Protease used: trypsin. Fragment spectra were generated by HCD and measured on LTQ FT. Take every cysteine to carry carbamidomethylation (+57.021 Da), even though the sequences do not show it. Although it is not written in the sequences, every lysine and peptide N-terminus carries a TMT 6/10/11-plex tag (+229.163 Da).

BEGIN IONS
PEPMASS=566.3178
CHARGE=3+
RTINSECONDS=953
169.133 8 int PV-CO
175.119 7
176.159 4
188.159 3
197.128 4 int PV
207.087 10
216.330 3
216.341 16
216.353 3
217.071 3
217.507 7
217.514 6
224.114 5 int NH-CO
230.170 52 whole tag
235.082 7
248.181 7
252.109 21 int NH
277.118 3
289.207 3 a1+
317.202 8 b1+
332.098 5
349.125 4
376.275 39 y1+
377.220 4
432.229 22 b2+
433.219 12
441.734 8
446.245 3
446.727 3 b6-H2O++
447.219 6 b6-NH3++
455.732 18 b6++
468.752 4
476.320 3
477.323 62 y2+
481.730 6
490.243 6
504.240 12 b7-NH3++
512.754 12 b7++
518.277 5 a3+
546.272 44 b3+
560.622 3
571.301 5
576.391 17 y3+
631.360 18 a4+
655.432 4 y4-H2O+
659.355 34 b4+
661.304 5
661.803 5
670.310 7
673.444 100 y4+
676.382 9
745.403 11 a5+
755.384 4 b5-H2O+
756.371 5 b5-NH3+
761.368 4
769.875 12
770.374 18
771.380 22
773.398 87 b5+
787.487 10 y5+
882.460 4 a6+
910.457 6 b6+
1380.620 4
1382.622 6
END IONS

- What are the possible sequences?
  SDNINHNPVTK - firm

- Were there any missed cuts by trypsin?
  It has none.

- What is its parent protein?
  Hemocyanin type 1 (A0A7R6RYX0), residues 2759 to 2769.

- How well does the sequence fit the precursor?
  The error is +0.3 ppm relative to the theoretical m/z of 566.3176.

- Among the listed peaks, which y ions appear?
  y1, y2, y3, y4 and y5.